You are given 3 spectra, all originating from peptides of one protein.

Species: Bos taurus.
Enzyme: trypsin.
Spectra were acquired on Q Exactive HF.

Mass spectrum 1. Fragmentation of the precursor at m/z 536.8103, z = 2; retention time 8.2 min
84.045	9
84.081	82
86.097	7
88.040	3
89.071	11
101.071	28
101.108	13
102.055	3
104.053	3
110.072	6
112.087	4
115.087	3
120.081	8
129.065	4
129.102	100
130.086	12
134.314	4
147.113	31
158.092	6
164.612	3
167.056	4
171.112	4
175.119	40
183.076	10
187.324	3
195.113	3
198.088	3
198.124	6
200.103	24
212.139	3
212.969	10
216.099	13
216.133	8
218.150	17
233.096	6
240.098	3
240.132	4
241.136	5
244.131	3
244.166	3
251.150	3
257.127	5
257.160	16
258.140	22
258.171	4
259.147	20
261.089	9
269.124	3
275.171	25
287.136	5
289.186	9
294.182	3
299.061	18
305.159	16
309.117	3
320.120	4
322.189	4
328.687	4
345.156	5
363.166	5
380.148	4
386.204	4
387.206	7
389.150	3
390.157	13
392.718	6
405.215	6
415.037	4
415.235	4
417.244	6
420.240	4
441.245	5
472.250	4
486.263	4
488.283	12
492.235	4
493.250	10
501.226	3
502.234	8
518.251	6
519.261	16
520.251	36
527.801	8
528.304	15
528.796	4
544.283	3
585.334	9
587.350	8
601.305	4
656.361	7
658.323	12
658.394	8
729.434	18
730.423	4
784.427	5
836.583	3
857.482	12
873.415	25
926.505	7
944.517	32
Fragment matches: 147.113 (y(1)) | 218.150 (y(2)) | 289.186 (y(3)) | 417.244 (y(4)) | 488.283 (y(5)) | 587.350 (y(6)) | 294.182 (y(6)++) | 658.394 (y(7)) | 729.434 (y(8)) | 857.482 (y(9)) | 944.517 (y(10)) | 216.133 (b(2)) | 415.235 (b(4)) | 486.263 (b(5)) | 585.334 (b(6)) | 656.361 (b(7)) | 328.687 (b(7)++) | 784.427 (b(8)) | 392.718 (b(8)++) | 926.505 (b(10)) | 129.102 (y(1)-H2O) | 130.086 (y(1)-NH3) | 198.124 (b(2)-H2O) | 101.108 (a(1)) | 527.801 (precursor-H2O++) | 269.124 (int. SQA-H2O) | 287.136 (int. SQA) | 84.045 (immonium Q-NH3) | 84.081 (immonium K-NH3) | 101.071 (immonium Q)
Shortlist:
- KSQAAVAQAAK (99%)

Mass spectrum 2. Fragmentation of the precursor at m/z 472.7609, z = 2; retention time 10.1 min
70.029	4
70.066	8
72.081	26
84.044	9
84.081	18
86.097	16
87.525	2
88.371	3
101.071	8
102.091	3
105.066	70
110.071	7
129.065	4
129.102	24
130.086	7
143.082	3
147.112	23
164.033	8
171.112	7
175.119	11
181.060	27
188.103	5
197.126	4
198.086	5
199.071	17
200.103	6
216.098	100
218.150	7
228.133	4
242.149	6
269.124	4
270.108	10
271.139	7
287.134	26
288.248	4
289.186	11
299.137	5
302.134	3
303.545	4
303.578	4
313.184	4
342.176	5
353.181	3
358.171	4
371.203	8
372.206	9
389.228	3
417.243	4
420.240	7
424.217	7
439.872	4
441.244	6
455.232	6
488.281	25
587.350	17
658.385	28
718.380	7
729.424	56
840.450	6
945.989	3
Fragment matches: 147.112 (y(1)) | 218.150 (y(2)) | 289.186 (y(3)) | 417.243 (y(4)) | 488.281 (y(5)) | 587.350 (y(6)) | 658.385 (y(7)) | 729.424 (y(8)) | 216.098 (b(2)) | 287.134 (b(3)) | 358.171 (b(4)) | 129.102 (y(1)-H2O) | 130.086 (y(1)-NH3) | 840.450 (y(9)-NH3) | 198.086 (b(2)-H2O) | 199.071 (b(2)-NH3) | 269.124 (b(3)-H2O) | 270.108 (b(3)-NH3) | 188.103 (a(2)) | 143.082 (int. AA) | 171.112 (int. AV) | 200.103 (int. QA) | 242.149 (int. AAV) | 271.139 (int. QAA) | 313.184 (int. AAVA) | 342.176 (int. AQAA) | 72.081 (immonium V) | 84.044 (immonium Q-NH3) | 84.081 (immonium K-NH3) | 101.071 (immonium Q)
Shortlist:
- SQAAVAQAAK (99%)

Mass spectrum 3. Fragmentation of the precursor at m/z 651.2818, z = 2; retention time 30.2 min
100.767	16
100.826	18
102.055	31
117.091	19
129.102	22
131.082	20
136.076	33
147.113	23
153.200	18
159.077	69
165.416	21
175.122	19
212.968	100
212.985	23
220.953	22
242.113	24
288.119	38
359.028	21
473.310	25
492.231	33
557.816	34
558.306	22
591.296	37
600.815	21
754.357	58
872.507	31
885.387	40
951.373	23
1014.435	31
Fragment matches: 147.113 (y(1)) | 492.231 (y(4)) | 591.296 (y(5)) | 754.357 (y(6)) | 885.387 (y(7)) | 1014.435 (y(8)) | 159.077 (b(2)) | 288.119 (b(3)) | 129.102 (y(1)-H2O) | 131.082 (a(2)) | 102.055 (immonium E) | 136.076 (immonium Y)
Shortlist:
- TGEEMYVEESK (99%)

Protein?
Mitochondrial proton/calcium exchanger protein (LETM1, Q0VCA3).

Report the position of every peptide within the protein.
KSQAAVAQAAK (474-484), SQAAVAQAAK (475-484), TGEEMYVEESK (585-595).

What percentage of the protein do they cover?
3% coverage, from 22 of 732 residues.